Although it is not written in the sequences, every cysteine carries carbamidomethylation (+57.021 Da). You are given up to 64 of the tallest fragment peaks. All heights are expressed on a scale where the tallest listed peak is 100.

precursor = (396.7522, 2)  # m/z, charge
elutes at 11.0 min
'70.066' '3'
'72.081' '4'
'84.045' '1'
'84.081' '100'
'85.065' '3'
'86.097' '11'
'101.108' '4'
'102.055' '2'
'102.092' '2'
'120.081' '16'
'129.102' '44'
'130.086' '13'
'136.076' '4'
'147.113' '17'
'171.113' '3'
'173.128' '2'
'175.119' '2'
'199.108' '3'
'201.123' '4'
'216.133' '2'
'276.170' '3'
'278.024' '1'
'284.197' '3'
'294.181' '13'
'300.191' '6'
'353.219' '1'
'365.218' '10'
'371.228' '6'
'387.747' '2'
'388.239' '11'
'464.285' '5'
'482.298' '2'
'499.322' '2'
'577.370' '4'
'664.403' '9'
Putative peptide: KSLVAFK
Match confidence: 99%
Molecular formula: C38H65N9O9; Calculated mass: 791.4905 Da; Precursor mass error: -0.9 ppm; Explained intensity: 91%; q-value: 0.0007; Source protein: Replication protein A 32 kDa subunit (RPA2, P15927); Residues the ladder does not order: none
Peak labels:
imm(K-NH3)	84.081
y1-H2O	129.102
y1	147.113
imm(F)	120.081
y2	294.181
y1-NH3	130.086
imm(L/I)	86.097
prec-NH3^2	388.239
y3	365.218
y6	664.403
int(SLV)	300.191
int(SLVA)	371.228
y4	464.285
y5	577.370
a1	101.108
imm(V)	72.081
b2-NH3	199.108
y2-H2O	276.170
int(LVA)	284.197
b5	499.322
prec-H2O^2	387.747
b2	216.133
b5-NH3	482.298

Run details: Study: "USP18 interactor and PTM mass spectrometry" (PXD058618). The sample was prepared from Homo sapiens. The study asks which features make USP18 specific for deconjugating ISG15, by comparison with its inactive paralog USP41. For mass spectrometry, USP18 was expressed in HEK293T cells, pulled down by FLAG immunoprecipitation (with FLAG-tagged ISG15), and the USP18 gel band was analysed for interactors and post-translational modifications against a control pulldown. Recorded for this sample: strain: HEK293T; material: cells (immunoprecipitate gel band); extract: anti-FLAG immunoprecipitation. Peptides were generated by digestion with trypsin. Recorded with HCD fragmentation (instrument: Q Exactive HF).